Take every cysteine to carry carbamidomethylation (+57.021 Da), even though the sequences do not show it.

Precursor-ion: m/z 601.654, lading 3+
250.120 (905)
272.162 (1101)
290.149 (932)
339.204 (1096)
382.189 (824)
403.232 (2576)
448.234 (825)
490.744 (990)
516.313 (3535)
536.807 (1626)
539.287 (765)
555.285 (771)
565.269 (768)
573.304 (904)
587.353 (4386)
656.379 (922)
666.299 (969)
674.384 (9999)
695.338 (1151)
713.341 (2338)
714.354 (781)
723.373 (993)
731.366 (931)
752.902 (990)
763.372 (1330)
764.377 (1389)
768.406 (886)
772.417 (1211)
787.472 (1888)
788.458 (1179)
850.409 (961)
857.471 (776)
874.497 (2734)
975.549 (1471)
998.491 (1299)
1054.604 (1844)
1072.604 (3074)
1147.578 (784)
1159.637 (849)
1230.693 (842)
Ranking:
1) TIGATEASPTSLSALLDR (secure)
Modifications: none; Chemical formula: C76H131N21O29; Calculated monoisotopic mass: 1801.9422 Da; Explained intensity: 68%; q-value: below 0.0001; Species: Myxococcus xanthus; Observed mass: 1801.940 Da
Assigned peaks: b3+ (272.162), y2+ (290.149), y3+ (403.232), y4+ (516.313), y10++ (536.807), b6-H2O+ (555.285), y5+ (587.353), y6-H2O+ (656.379), y6+ (674.384), b8-H2O+ (713.341), b8+ (731.366), y7+ (787.472), y8-NH3+ (857.471), y8+ (874.497), y9+ (975.549), b11-H2O+ (998.491), y10-H2O+ (1054.604), y10+ (1072.604), y11+ (1159.637)

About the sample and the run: This one is from Myxococcus xanthus DK 1622. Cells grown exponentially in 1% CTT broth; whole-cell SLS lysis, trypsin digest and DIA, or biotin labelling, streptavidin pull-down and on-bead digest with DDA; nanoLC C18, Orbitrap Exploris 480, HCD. Sample details: strain: DK1622 background; material: cells. Peptides were produced with trypsin as the protease. The fragmentation method was HCD, and the measurements were made on Orbitrap Exploris 480.